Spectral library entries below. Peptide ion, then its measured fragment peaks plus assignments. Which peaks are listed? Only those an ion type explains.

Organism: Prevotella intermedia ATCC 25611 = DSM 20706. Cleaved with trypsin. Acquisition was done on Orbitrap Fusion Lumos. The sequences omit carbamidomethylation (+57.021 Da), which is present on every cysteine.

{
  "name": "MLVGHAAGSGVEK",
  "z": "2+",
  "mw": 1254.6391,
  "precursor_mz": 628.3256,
  "mz": [104.052, 110.071, 129.102, 130.086, 147.112, 195.087, 217.137, 245.132, 258.144, 266.124, 276.155, 294.155, 428.219, 456.730, 506.264, 510.285, 519.278, 538.278, 562.806, 576.299, 581.321, 609.316, 647.334, 718.372, 855.432, 863.420, 881.427, 912.452, 980.497, 1011.518, 1109.538],
  "relInt": [13, 14, 36, 21, 53, 15, 100, 93, 27, 12, 29, 9, 55, 38, 61, 20, 9, 17, 18, 33, 9, 24, 46, 75, 30, 9, 23, 78, 21, 49, 14],
  "assignment": ["immonium M", "immonium H", "y1-H2O", "y1-NH3", "y1", "internal-GH", "a2", "b2", "y2-H2O", "internal-GHA", "y2", "internal-VGH", "y9(2+)", "y10(2+)", "y11(2+)", "a5", "y5", "b5", "y12(2+)", "y6", "a6", "b6", "y7", "y8", "y9", "b10-H2O", "b10", "y10", "b11", "y11", "b12"]
}
Confidence in the match: very high, 99%

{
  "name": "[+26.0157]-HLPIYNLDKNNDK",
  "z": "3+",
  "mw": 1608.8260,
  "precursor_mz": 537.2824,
  "mz": [110.071, 129.102, 130.086, 136.075, 136.087, 147.113, 164.082, 183.149, 211.144, 249.171, 277.166, 487.303, 490.225, 618.322, 650.366, 667.340, 732.367, 733.349, 764.409, 846.431, 960.475, 1123.536],
  "relInt": [61, 46, 22, 69, 31, 45, 76, 34, 21, 29, 100, 80, 18, 30, 26, 65, 20, 67, 34, 36, 18, 21],
  "assignment": ["immonium H", "y1-H2O", "y1-NH3", "immonium Y", "a1", "y1", "b1", "internal-LP-CO", "internal-LP", "a2", "b2", "b4", "y4", "y5", "b5", "y11(2+)", "b12(2+)", "y6", "b6", "y7", "y8", "y9"]
}
Confidence in the match: high, 85%

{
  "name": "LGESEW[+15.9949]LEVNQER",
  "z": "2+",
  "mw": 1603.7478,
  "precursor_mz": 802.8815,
  "mz": [102.054, 171.112, 175.118, 187.071, 199.071, 217.082, 256.092, 274.103, 300.155, 304.161, 369.176, 387.187, 401.144, 419.156, 432.220, 498.219, 536.264, 546.262, 645.330, 700.294, 718.304, 756.364, 774.373, 793.877, 887.456, 1071.519, 1089.530, 1218.572, 1287.591, 1305.601, 1491.670],
  "relInt": [11, 26, 23, 9, 13, 18, 7, 10, 17, 6, 10, 9, 8, 9, 10, 9, 18, 49, 51, 6, 10, 7, 100, 7, 82, 59, 92, 37, 10, 37, 10],
  "assignment": ["immonium E", "b2", "y1", "internal-GE", "internal-ES-H2O", "internal-ES", "internal-GES-H2O", "internal-GES", "b3", "y2", "b4-H2O", "b4", "internal-SEW[+15.9949]-H2O", "internal-SEW[+15.9949]", "y3", "b5-H2O", "y8-H2O(2+)", "y4", "y5", "b6-H2O", "b6", "y6-H2O", "y6", "precursor-H2O(2+)", "y7", "y8-H2O", "y8", "y9", "y10-H2O", "y10", "y12"]
}
Confidence in the match: high, 90%

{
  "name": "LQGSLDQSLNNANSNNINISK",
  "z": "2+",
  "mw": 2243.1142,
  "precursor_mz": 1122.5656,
  "mz": [129.101, 147.112, 228.133, 234.144, 242.149, 299.171, 347.228, 357.176, 368.192, 369.176, 386.203, 461.271, 574.357, 614.310, 688.398, 802.439, 889.472, 986.488, 1003.515, 1057.523, 1074.552, 1188.596, 1285.605, 1302.639, 1415.723, 1485.733, 1502.753, 1745.843],
  "relInt": [16, 19, 21, 80, 55, 19, 33, 18, 30, 15, 18, 100, 17, 15, 28, 22, 39, 15, 51, 15, 41, 37, 20, 54, 28, 16, 41, 18],
  "assignment": ["y1-H2O", "y1", "internal-LN", "y2", "b2", "b3", "y3", "internal-LDQ", "b4-H2O", "b4-NH3", "b4", "y4", "y5", "b6", "y6", "y7", "y8", "y9-NH3", "y9", "y10-NH3", "y10", "y11", "y12-NH3", "y12", "y13", "y14-NH3", "y14", "y16"]
}
Confidence in the match: very high, 99%